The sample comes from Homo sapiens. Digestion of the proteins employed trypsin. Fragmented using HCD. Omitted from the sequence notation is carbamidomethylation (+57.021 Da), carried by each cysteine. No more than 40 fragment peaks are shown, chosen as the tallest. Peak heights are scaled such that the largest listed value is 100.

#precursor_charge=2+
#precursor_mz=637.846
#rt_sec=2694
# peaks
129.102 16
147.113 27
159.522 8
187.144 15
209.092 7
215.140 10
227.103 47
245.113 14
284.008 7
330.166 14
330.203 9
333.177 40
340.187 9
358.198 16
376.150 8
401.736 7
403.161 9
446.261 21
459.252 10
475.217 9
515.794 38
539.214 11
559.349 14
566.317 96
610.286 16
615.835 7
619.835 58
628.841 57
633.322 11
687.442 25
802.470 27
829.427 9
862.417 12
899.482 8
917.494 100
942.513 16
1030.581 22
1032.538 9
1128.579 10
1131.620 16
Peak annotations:
y1-18 129.102
y1 147.113
int TL-28 187.144
int TL 215.140
b2-18 227.103
b2 245.113
int TLD 330.166
a3 330.203
y3 333.177
b3-18 340.187
b3 358.198
y7^2+ 401.736
y4 446.261
y8^2+ 459.252
y9^2+ 515.794
y5 559.349
y10^2+ 566.317
precursor-18^2+ 628.841
y6 687.442
y7 802.470
b7 829.427
y8-18 899.482
y8 917.494
b8 942.513
y9 1030.581
b10 1128.579
y10 1131.620
Candidate: [Acetyl]-TTLDDKLLGEK (prob. 99%)
Mods: acetylation on the N-terminus | Monoisotopic mass: 1273.6765 Da | Protein match: Phosducin-like protein (PDCL, Q13371) | Location: 2-12 | Stretches of unproven order: G9-E10